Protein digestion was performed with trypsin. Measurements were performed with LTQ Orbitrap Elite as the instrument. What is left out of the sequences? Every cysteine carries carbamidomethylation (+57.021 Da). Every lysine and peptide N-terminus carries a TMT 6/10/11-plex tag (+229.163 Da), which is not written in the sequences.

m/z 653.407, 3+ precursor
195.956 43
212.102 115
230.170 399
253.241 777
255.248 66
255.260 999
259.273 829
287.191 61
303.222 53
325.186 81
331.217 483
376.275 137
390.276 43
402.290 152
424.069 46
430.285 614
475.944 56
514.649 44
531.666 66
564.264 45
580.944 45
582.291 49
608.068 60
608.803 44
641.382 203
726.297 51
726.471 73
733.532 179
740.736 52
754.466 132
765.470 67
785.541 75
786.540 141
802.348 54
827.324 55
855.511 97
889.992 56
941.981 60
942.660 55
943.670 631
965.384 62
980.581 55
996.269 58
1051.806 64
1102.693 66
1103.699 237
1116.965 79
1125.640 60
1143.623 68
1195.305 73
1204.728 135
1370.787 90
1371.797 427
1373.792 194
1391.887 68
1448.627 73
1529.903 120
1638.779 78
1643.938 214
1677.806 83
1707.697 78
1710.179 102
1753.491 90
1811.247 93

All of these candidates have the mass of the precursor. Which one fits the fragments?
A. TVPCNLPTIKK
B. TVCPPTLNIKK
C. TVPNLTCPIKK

TVPNLTCPIKK (C).

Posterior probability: 99%
Assigned peaks: y4 at 943.67, b2 at 430.29, b1 at 331.22, whole tag at 230.17, y5 at 1103.70, b4 at 641.38, y2 at 733.53, a2 at 402.29, y1 at 376.28, b5 at 754.47, b6 at 855.51, internal-PNL at 325.19, a5 at 726.47, a1 at 303.22